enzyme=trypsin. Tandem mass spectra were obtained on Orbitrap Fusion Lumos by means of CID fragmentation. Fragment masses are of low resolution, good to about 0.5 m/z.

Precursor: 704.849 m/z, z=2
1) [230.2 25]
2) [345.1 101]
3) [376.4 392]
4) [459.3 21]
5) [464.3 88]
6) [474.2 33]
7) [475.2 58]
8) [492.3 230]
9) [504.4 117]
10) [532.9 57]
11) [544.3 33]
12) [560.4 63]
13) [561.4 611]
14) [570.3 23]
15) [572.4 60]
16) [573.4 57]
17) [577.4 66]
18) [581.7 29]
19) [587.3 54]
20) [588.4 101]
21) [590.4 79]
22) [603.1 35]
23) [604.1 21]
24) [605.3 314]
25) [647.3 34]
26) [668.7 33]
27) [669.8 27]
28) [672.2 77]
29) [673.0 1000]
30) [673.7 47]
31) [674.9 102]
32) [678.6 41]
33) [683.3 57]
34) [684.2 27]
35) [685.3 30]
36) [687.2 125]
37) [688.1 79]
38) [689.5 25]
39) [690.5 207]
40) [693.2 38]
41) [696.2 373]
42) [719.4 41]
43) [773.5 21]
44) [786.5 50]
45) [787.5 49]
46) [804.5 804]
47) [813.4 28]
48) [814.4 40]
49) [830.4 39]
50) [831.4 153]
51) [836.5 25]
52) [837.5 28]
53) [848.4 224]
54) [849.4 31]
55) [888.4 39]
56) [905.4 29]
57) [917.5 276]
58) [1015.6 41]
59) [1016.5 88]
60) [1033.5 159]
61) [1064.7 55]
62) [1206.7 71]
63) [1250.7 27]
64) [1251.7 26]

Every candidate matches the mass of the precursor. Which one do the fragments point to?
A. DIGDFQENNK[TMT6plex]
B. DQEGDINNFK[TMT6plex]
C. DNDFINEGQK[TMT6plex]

Option C: DNDFINEGQK[TMT6plex]. How many b and y ions match? 6 for A, 3 for B and 19 for C.

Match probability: 85%
Close rivals: DNDFLNEGQK[TMT6plex] (confidence 10%)
Identified fragments (best match): {"230.2": "b2", "345.1": "b3", "376.4": "y1", "459.3": "y6^2", "464.3": "a4", "474.2": "b4-H2O", "475.2": "b4-NH3", "492.3": "b4", "504.4": "y2", "532.9": "y7^2", "544.3": "y3-NH3", "561.4": "y3", "577.4": "a5", "587.3": "b5-H2O", "588.4": "b5-NH3", "590.4": "y8^2", "605.3": "b5", "690.5": "y4", "696.2": "precursor-H2O^2", "719.4": "b6", "786.5": "y5-H2O", "804.5": "y5", "830.4": "b7-H2O", "831.4": "b7-NH3", "848.4": "b7", "849.4": "b7+i", "888.4": "b8-NH3", "905.4": "b8", "917.5": "y6", "1015.6": "b9-H2O", "1016.5": "b9-NH3", "1033.5": "b9", "1064.7": "y7"}